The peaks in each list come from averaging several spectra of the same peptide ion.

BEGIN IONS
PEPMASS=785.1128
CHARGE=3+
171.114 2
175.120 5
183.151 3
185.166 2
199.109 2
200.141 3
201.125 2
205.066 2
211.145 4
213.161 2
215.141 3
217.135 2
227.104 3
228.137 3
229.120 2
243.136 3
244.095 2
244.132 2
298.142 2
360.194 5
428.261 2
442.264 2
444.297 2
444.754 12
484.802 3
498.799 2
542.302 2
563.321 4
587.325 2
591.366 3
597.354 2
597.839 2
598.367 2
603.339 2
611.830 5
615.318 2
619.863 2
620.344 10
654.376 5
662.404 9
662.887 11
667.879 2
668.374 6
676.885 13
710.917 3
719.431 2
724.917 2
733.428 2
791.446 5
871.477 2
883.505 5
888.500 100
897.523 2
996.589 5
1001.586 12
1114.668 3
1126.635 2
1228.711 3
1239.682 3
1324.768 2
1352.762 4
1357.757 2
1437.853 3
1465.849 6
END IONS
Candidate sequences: {"ARLEKGEVLENLIPEAFAVVR": "99%"}
Chemical formula: C106H177N29O31 | Theoretical neutral mass: 2352.3165 Da | Bonds covered: 12 of 20 | Protein match: Protein translocase subunit SecA (secA, P10408) | Residues: 52-72 | Species: Escherichia coli
Matched peaks: 171.114: internal-AV, 175.120: y1, 183.151: internal-IP-28, 185.166: internal-VL-28, 199.109: internal-PE-28, 200.141: internal-NL-28, 201.125: internal-EV-28, 211.145: internal-IP, 213.161: internal-VL, 215.141: internal-LE-28, 227.104: internal-PE, 228.137: internal-NL, 229.120: internal-EV, 243.136: internal-LE, 244.095: internal-EN, 298.142: internal-PEA, 444.297: y4, 444.754: y8(2+), 498.799: b9(2+), 563.321: b10(2+), 591.366: y5, 598.367: b5, 611.830: b11-17(2+), 615.318: internal-PEAFAV, 620.344: b11(2+), 662.404: y6, 667.879: b12-18(2+), 668.374: b12-17(2+), 676.885: b12(2+), 724.917: b13-17(2+), 733.428: b13(2+), 791.446: y7, 871.477: y8-17, 883.505: b8, 888.500: y8, 996.589: b9, 1001.586: y9, 1114.668: y10, 1228.711: y11, 1239.682: b11, 1324.768: a12, 1352.762: b12, 1357.757: y12, 1437.853: a13, 1465.849: b13

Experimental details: Species of origin: Escherichia coli. The data were collected using HCD fragmentation.